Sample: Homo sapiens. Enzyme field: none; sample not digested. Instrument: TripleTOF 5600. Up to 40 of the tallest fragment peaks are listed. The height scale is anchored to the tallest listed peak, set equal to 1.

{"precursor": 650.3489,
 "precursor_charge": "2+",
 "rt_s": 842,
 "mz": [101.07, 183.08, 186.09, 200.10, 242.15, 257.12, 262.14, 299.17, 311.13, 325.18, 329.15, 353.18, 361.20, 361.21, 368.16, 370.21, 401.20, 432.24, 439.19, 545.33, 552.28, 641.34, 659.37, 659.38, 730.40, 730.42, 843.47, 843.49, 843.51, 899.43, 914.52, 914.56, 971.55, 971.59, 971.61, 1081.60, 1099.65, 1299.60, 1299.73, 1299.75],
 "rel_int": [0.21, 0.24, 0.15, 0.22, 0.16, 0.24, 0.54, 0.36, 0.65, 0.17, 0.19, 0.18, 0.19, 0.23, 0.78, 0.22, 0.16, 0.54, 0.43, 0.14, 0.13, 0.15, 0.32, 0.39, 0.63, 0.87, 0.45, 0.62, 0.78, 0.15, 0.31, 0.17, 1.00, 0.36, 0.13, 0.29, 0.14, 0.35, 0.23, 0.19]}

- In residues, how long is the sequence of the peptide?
  13 amino acid residues.

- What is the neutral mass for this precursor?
  1298.683 Da, calculated as (m/z − 1.00728) × 2.

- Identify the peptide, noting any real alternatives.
  * EAQGALANIAVDK 99%

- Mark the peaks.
  y10 at 971.55, y7 at 730.42, b4-H2O at 368.16, b3-H2O at 311.13, y8 at 843.49, y2 at 262.14, y4 at 432.24, b5-H2O at 439.19, LAN internal at 299.17, y6 at 659.37, y9 at 914.52, y11-H2O at 1081.60, b2-H2O at 183.08, AQG internal at 257.12, y3 at 361.21, QGAL internal at 370.21, AQ internal at 200.10, b3 at 329.15, GAL internal at 242.15, QG internal at 186.09, prec-H2O^2 at 641.34, y5 at 545.33, b6-H2O at 552.28

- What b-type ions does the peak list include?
  b3.

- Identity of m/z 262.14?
  The peak at m/z 262.14 is y2: the last 2 residues (DK), charge 1+.

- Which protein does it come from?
  HLA class II histocompatibility antigen, DR alpha chain (HLA-DRA, P01903), residues 80 to 92.